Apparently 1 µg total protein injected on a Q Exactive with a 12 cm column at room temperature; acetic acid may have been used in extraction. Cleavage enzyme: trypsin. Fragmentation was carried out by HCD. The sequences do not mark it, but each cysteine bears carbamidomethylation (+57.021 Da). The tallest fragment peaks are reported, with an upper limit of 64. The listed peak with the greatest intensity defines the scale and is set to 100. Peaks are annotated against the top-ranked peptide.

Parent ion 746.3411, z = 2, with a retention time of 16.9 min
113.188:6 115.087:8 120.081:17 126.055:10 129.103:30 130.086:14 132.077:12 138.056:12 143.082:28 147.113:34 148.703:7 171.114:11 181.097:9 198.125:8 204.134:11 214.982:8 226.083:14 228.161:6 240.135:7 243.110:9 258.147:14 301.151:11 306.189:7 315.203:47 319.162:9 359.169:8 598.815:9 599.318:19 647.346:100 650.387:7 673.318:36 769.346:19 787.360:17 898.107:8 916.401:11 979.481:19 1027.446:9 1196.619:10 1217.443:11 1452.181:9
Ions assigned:
115.087: a2
120.081: immonium F
129.103: y1-H2O
130.086: y1-NH3
143.082: b2
147.113: y1
204.134: y2
301.151: b4
319.162: y3
673.318: y6
769.346: y7-H2O
787.360: y7
1027.446: b10-NH3
Peptide candidates:
  AAASFQENPQEDGK, probability 0.99
Mods: none | Formula: C62H94N18O25 | Share of listed intensity explained: 38% | Bond coverage: 7 of 13 | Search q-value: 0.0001 | Order not fixed by the main ion series: A3-S4, F5-E7, P9-E11